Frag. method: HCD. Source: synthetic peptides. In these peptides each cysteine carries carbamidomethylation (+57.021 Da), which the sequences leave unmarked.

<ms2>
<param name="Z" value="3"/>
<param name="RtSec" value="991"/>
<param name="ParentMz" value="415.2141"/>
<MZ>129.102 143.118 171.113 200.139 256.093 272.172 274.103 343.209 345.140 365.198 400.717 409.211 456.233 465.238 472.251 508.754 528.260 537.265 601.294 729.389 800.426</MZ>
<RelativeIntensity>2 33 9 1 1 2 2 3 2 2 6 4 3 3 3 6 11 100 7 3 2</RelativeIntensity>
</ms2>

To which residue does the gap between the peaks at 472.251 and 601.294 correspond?
Taking the difference yields 129.043, in agreement with glutamate (E), residue mass 129.043.

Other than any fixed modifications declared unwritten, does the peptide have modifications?
No, there is none to report.

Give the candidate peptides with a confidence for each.
1. GLGSEAKEEAPR (confidence 99%)

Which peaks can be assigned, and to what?
- y10^2, 537.265
- a2, 143.118
- y10-H2O^2, 528.260
- b2, 171.113
- y5, 601.294
- y9^2, 508.754
- y7^2, 400.717
- p-H2O^3, 409.211
- y6, 729.389
- y4, 472.251
- y8^2, 465.238
- y8-H2O^2, 456.233
- y3, 343.209
- y7, 800.426
- y2, 272.172
- y6^2, 365.198
- internal GSE, 274.103
- internal GSEA, 345.140
- internal GSE-H2O, 256.093
- a3, 200.139